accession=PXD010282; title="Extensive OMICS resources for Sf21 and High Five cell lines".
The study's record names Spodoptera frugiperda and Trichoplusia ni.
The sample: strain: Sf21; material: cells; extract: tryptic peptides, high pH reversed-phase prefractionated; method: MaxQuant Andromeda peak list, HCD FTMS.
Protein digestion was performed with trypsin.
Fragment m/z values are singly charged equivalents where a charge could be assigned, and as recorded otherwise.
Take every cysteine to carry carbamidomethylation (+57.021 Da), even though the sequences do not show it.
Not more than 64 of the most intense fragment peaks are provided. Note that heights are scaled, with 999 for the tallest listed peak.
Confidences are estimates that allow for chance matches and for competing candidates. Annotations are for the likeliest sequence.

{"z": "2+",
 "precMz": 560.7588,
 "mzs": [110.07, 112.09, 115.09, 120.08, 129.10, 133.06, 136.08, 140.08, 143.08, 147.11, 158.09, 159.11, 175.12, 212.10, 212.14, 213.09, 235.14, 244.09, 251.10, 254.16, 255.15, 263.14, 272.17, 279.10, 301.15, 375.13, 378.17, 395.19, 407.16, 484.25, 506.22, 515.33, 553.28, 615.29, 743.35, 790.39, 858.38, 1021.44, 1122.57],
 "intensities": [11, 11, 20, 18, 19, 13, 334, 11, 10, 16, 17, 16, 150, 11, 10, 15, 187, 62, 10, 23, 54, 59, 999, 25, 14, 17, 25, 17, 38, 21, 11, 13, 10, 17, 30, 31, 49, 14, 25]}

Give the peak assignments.
y1 +R at 175.12; y2 +P at 272.17; y4 +PD at 484.25; y5 +M at 615.29; y6 +Q at 743.35; y7 +D at 858.38; y8 +Y at 1021.44; b2 +VY at 263.14; b3 +D at 378.17; b4 +Q at 506.22; y1-NH3 at 158.09; y2-H2O at 254.16; y2-NH3 at 255.15; a2 at 235.14; internal PD at 213.09; internal DQ at 244.09; internal YD-CO at 251.10; internal YD at 279.10; internal DQM at 375.13; internal YDQ at 407.16; imm. R-NH3 at 112.09; imm. Y at 136.08

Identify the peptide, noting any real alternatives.
VYDQMPDPR
Conf.: 0.99

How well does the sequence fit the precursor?
The error is +1.0 ppm relative to the theoretical m/z of 560.7582.